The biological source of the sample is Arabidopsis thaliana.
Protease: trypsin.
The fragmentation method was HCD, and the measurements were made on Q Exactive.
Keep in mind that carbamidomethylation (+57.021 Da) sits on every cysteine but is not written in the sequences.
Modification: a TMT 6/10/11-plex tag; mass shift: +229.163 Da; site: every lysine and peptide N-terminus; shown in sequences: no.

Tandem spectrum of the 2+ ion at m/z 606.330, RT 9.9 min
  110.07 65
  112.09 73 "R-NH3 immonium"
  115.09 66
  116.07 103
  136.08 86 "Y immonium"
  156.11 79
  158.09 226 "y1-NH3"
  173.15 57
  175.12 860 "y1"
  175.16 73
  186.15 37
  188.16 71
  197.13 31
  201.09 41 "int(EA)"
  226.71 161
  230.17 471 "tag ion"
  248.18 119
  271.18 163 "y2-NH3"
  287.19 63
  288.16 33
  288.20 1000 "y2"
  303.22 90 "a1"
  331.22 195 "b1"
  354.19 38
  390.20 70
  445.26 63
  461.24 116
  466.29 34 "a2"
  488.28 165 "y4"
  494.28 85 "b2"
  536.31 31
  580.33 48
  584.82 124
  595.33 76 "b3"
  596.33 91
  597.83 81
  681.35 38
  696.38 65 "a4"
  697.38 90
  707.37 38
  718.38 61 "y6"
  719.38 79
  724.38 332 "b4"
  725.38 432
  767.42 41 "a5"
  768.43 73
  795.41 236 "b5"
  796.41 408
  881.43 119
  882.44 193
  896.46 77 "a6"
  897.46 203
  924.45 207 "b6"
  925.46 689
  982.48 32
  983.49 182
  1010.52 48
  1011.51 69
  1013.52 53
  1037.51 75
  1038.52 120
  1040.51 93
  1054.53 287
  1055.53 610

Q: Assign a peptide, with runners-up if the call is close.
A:
* TYTEAEIR: 0.90

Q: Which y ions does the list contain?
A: y1, y2, y4 and y6.

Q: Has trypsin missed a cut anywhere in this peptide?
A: No site was missed.